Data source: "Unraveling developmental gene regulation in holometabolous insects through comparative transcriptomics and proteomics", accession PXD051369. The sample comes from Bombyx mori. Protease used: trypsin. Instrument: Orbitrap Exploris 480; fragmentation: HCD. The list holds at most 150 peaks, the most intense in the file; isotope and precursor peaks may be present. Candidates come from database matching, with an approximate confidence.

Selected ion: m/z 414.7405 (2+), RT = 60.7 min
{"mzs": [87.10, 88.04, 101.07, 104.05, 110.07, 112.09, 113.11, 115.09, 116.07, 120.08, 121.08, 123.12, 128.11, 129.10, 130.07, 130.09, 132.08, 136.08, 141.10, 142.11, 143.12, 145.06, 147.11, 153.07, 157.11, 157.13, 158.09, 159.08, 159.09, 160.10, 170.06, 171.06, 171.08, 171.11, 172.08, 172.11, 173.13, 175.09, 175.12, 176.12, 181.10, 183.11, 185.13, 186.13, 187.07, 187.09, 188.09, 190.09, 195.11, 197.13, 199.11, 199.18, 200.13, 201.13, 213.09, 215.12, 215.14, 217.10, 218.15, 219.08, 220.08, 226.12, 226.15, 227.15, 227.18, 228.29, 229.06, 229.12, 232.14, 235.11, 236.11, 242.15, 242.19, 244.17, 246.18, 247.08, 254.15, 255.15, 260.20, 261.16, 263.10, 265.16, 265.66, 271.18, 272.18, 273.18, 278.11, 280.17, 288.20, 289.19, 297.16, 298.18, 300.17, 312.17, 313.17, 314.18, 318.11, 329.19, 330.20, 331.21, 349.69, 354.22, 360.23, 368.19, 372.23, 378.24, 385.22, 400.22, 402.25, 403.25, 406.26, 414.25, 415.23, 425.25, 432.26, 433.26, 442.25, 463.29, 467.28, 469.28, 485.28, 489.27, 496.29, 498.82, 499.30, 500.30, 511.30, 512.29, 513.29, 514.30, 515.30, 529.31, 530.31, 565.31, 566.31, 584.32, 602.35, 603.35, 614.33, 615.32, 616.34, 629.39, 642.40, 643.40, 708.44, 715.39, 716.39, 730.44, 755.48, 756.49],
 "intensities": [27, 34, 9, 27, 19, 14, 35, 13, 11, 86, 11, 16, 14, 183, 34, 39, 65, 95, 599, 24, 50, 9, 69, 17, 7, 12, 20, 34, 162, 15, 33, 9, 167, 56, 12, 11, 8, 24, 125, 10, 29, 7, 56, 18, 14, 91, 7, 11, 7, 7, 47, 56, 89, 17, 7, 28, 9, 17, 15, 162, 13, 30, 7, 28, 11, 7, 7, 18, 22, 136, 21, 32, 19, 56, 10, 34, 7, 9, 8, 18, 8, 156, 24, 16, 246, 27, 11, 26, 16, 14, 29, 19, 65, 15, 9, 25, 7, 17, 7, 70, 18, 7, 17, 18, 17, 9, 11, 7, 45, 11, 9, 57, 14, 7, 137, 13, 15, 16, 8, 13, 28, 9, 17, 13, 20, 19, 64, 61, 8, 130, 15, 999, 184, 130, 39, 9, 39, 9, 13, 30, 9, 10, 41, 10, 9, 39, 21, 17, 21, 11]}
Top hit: IWPTVGR, 99%
Precursor error: +1.3 ppm | Matched intensity: 39% | Bond coverage: 6 of 6 | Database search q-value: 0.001 | Protein's organism: Bombyx mori | Observed mass: 827.466 Da | Order not shown by the fragments: none
Interpreted peaks:
- y1, 175.12
- y2, 232.14
- y3, 331.21
- y4, 432.26
- y5, 529.31
- y5^2+, 265.16
- y6, 715.39
- b2, 300.17
- y1-18, 157.11
- y1-17, 158.09
- y2-17, 215.12
- y3-17, 314.18
- y5-18, 511.30
- y5-17, 512.29
- y6-17^2+, 349.69
- a2, 272.18
- internal-PTV-18, 280.17
- internal-PTV, 298.18
- Imm-R-17, 112.09
- Imm-W, 159.09
- Imm-W isotope, 160.10
- y1 isotope, 176.12
- y5^2+ isotope, 265.66
- a2 isotope, 273.18
- y4 isotope, 433.26
- y5-17 isotope, 513.29
- y5 isotope, 530.31
- y6 isotope, 716.39
Likely co-fragmented peptide: DMAGLLKPQAAK (3+), giving y1 147.11, y2 218.15, b2 247.08, y3 289.19, b3 318.11, y5 514.30, y6 642.40, y7 755.48